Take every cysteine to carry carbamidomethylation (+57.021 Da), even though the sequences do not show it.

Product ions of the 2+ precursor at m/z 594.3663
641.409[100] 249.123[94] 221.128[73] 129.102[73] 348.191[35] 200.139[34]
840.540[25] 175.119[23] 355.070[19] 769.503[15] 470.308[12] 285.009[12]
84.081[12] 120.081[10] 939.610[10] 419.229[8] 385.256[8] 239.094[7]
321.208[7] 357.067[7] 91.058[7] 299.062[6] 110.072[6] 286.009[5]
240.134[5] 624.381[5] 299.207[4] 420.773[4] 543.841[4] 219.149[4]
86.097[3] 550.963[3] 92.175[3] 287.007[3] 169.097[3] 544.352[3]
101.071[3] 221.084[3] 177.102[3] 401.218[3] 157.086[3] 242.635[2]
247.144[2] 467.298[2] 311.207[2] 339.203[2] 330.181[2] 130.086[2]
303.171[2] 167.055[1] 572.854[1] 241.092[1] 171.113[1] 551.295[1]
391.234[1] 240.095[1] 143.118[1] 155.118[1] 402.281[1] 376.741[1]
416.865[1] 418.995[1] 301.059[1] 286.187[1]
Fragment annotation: 175.119 = y1+ +R, 402.281 = y3+ +VK, 544.352 = y5+ +AA, 641.409 = y6+ +P, 321.208 = y6++, 769.503 = y7+ +K, 385.256 = y7++, 840.540 = y8+ +A, 420.773 = y8++, 939.610 = y9+ +V, 470.308 = y9++, 543.841 = y10++ +F, 249.123 = b2+ +TF, 348.191 = b3+ +V, 419.229 = b4+ +A, 286.187 = y2-NH3+, 624.381 = y6-NH3+, 376.741 = y7-NH3++, 330.181 = b3-H2O+, 401.218 = b4-H2O+, 221.128 = a2+, 391.234 = a4+, 143.118 = int. VA-CO, 169.097 = int. PA, 171.113 = int. VA, 200.139 = int. AK, 219.149 = int. FV-CO, 240.134 = int. PAA, 247.144 = int. FV, 299.207 = int. VAK, 339.203 = int. PAAV, 467.298 = int. PAAVK, 84.081 = immonium K-NH3, 120.081 = immonium F
Leading candidate: TFVAKPAAVKR
Probability: 99%
Modified residues: none | Elemental formula: C55H94N16O13 | Precursor mass error: -0.5 ppm | Intensity explained: 74% | Bonds covered: 8 of 10 | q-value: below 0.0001 | Species: Aliivibrio salmonicida

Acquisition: The sample derives from Aliivibrio salmonicida LFI1238. The study tests whether the fish pathogen Aliivibrio salmonicida LFI1238 can degrade and use chitin despite gene decay in its chitinolytic pathway. Proteomics was done on cultures grown on beta-chitin as the sole carbon source, split into supernatant, cell pellet and substrate-bound fractions, to detect the chitinase and lytic polysaccharide monooxygenases. Sample details: strain: LFI1238; medium: minimal medium with 1% beta-chitin as sole carbon source; time: mid-exponential phase. Protease: trypsin. Spectra were acquired by HCD fragmentation; the instrument was Q Exactive.